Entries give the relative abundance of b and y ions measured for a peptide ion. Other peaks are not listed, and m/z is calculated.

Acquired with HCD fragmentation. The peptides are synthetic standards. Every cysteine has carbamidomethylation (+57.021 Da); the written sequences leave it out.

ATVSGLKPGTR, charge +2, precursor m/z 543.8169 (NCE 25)
mz = 173.0921 abundance = 15 id = b2
mz = 175.1190 abundance = 11 id = y1
mz = 359.1925 abundance = 10 id = b4
mz = 364.7243 abundance = 18 id = y7++
mz = 408.2403 abundance = 100 id = y8++
mz = 430.2408 abundance = 89 id = y4
mz = 457.7745 abundance = 94 id = y9++
mz = 508.2984 abundance = 35 id = y10++
mz = 529.2980 abundance = 11 id = b6
mz = 558.3358 abundance = 52 id = y5
mz = 657.3930 abundance = 9 id = b7
mz = 671.4199 abundance = 15 id = y6
mz = 728.4413 abundance = 49 id = y7
mz = 815.4734 abundance = 77 id = y8
mz = 914.5418 abundance = 18 id = y9

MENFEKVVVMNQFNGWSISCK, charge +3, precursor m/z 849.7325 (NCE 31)
mz = 147.1128 abundance = 44 id = y1
mz = 261.0904 abundance = 26 id = b2
mz = 307.1435 abundance = 32 id = y2
mz = 375.1333 abundance = 25 id = b3
mz = 390.1733 abundance = 10 id = b6++
mz = 394.1755 abundance = 100 id = y3
mz = 489.2417 abundance = 9 id = b8++
mz = 507.2596 abundance = 31 id = y4
mz = 594.2916 abundance = 68 id = y5
mz = 651.2443 abundance = 19 id = b5
mz = 725.3469 abundance = 10 id = b12++
mz = 779.3392 abundance = 11 id = b6
mz = 780.3709 abundance = 23 id = y6
mz = 837.3923 abundance = 46 id = y7
mz = 878.4077 abundance = 54 id = b7
mz = 951.4353 abundance = 71 id = y8
mz = 977.4761 abundance = 51 id = b8
mz = 1076.5444 abundance = 28 id = b9
mz = 1098.5037 abundance = 55 id = y9
mz = 1121.0270 abundance = 12 id = b19++
mz = 1207.5850 abundance = 17 id = b10

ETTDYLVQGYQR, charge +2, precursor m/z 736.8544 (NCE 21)
mz = 175.1190 abundance = 9 id = y1
mz = 231.0975 abundance = 8 id = b2
mz = 303.1775 abundance = 13 id = y2
mz = 332.1452 abundance = 2 id = b3
mz = 375.6983 abundance = 1 id = y6++
mz = 432.2403 abundance = 1 id = y7++
mz = 447.1722 abundance = 10 id = b4
mz = 466.2408 abundance = 10 id = y3
mz = 513.7720 abundance = 4 id = y8++
mz = 523.2623 abundance = 69 id = y4
mz = 571.2855 abundance = 1 id = y9++
mz = 610.2355 abundance = 16 id = b5
mz = 621.8093 abundance = 13 id = y10++
mz = 651.3209 abundance = 100 id = y5
mz = 672.3331 abundance = 2 id = y11++
mz = 723.3196 abundance = 23 id = b6
mz = 750.3893 abundance = 85 id = y6
mz = 822.3880 abundance = 20 id = b7
mz = 863.4734 abundance = 57 id = y7
mz = 950.4465 abundance = 11 id = b8
mz = 1007.4680 abundance = 3 id = b9
mz = 1026.5367 abundance = 20 id = y8
mz = 1141.5636 abundance = 11 id = y9
mz = 1170.5314 abundance = 3 id = b10
mz = 1242.6113 abundance = 12 id = y10
mz = 1298.5900 abundance = 2 id = b11
mz = 1343.6591 abundance = 1 id = y11

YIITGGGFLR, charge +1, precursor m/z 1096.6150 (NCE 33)
mz = 175.1190 abundance = 100 id = y1
mz = 277.1547 abundance = 51 id = b2
mz = 390.2387 abundance = 13 id = b3
mz = 491.2864 abundance = 18 id = b4
mz = 606.3358 abundance = 23 id = y6
mz = 662.3508 abundance = 21 id = b7
mz = 809.4192 abundance = 23 id = b8

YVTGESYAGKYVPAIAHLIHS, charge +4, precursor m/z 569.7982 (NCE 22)
mz = 106.0499 abundance = 2 id = y1
mz = 235.1421 abundance = 32 id = y4++
mz = 243.1088 abundance = 1 id = y2
mz = 263.1390 abundance = 19 id = b2
mz = 303.6715 abundance = 1 id = y5++
mz = 339.1901 abundance = 1 id = y6++
mz = 364.1867 abundance = 2 id = b3
mz = 421.2082 abundance = 1 id = b4
mz = 479.7771 abundance = 6 id = y9++
mz = 528.7535 abundance = 1 id = b10++
mz = 576.3140 abundance = 2 id = y16+++
mz = 606.3358 abundance = 1 id = y5
mz = 610.8430 abundance = 1 id = y11++
mz = 619.3282 abundance = 1 id = y17+++
mz = 638.3354 abundance = 11 id = y18+++
mz = 672.0179 abundance = 100 id = y19+++
mz = 677.3729 abundance = 1 id = y6
mz = 705.0407 abundance = 6 id = y20+++
mz = 738.9197 abundance = 1 id = y14++
mz = 863.9674 abundance = 1 id = y16++
mz = 958.5469 abundance = 1 id = y9
mz = 1056.4996 abundance = 1 id = b10

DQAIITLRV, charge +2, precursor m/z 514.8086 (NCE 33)
mz = 118.0863 abundance = 1 id = y1
mz = 244.0928 abundance = 92 id = b2
mz = 274.1874 abundance = 4 id = y2
mz = 301.2052 abundance = 1 id = y5++
mz = 315.1299 abundance = 66 id = b3
mz = 387.2714 abundance = 6 id = y3
mz = 428.2140 abundance = 6 id = b4
mz = 488.3191 abundance = 39 id = y4
mz = 541.2980 abundance = 1 id = b5
mz = 601.4032 abundance = 100 id = y5
mz = 714.4872 abundance = 56 id = y6
mz = 785.5244 abundance = 80 id = y7
mz = 911.5309 abundance = 1 id = b8

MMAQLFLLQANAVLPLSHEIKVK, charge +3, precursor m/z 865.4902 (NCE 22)
mz = 147.1128 abundance = 13 id = y1
mz = 263.0883 abundance = 22 id = b2
mz = 334.1254 abundance = 12 id = b3
mz = 462.1839 abundance = 16 id = b4
mz = 575.2680 abundance = 30 id = b5
mz = 722.3364 abundance = 20 id = b6
mz = 759.9537 abundance = 25 id = y14++
mz = 823.9830 abundance = 57 id = y15++
mz = 835.4205 abundance = 20 id = b7
mz = 880.5251 abundance = 87 id = y16++
mz = 937.0671 abundance = 53 id = y17++
mz = 948.5045 abundance = 11 id = b8
mz = 1010.6013 abundance = 100 id = y18++
mz = 1067.1433 abundance = 58 id = y19++
mz = 1131.1726 abundance = 22 id = y20++
mz = 1166.6912 abundance = 40 id = y21++

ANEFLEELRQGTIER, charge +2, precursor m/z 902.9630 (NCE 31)
mz = 175.1190 abundance = 100 id = y1
mz = 186.0873 abundance = 28 id = b2
mz = 304.1616 abundance = 10 id = y2
mz = 315.1299 abundance = 57 id = b3
mz = 417.2456 abundance = 7 id = y3
mz = 462.1983 abundance = 16 id = b4
mz = 486.7829 abundance = 48 id = y8++
mz = 551.3042 abundance = 41 id = y9++
mz = 575.3148 abundance = 22 id = y5
mz = 615.8255 abundance = 13 id = y10++
mz = 703.3734 abundance = 33 id = y6
mz = 745.9017 abundance = 80 id = y12++
mz = 810.4230 abundance = 16 id = y13++
mz = 867.4445 abundance = 12 id = y14++
mz = 972.5585 abundance = 6 id = y8
mz = 1102.5527 abundance = 17 id = b9
mz = 1287.6328 abundance = 6 id = b11
mz = 1501.7645 abundance = 10 id = b13
mz = 1630.8071 abundance = 41 id = b14

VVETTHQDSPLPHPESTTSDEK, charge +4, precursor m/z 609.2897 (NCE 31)
mz = 147.1128 abundance = 16 id = y1
mz = 199.1441 abundance = 38 id = b2
mz = 276.1554 abundance = 30 id = y2
mz = 328.1867 abundance = 2 id = b3
mz = 448.6958 abundance = 3 id = y8++
mz = 478.2144 abundance = 3 id = y4
mz = 497.2222 abundance = 20 id = y9++
mz = 499.2329 abundance = 2 id = b9++
mz = 547.2531 abundance = 2 id = y15+++
mz = 565.7516 abundance = 2 id = y10++
mz = 579.2620 abundance = 4 id = y5
mz = 589.9392 abundance = 2 id = y16+++
mz = 604.3013 abundance = 2 id = b11++
mz = 614.2780 abundance = 25 id = y11++
mz = 635.6255 abundance = 18 id = y17+++
mz = 669.3081 abundance = 13 id = y18+++
mz = 670.8201 abundance = 2 id = y12++
mz = 680.3098 abundance = 3 id = y6
mz = 702.9907 abundance = 19 id = y19+++
mz = 719.3464 abundance = 10 id = y13++
mz = 720.3344 abundance = 5 id = b20+++
mz = 746.0049 abundance = 100 id = y20+++
mz = 762.8625 abundance = 17 id = y14++
mz = 767.3417 abundance = 10 id = y7
mz = 779.0276 abundance = 46 id = y21+++
mz = 820.3759 abundance = 12 id = y15++
mz = 884.4052 abundance = 8 id = y16++
mz = 896.3843 abundance = 4 id = y8
mz = 993.4371 abundance = 41 id = y9
mz = 1003.4585 abundance = 4 id = y18++
mz = 1130.4960 abundance = 4 id = y10
mz = 1227.5488 abundance = 5 id = y11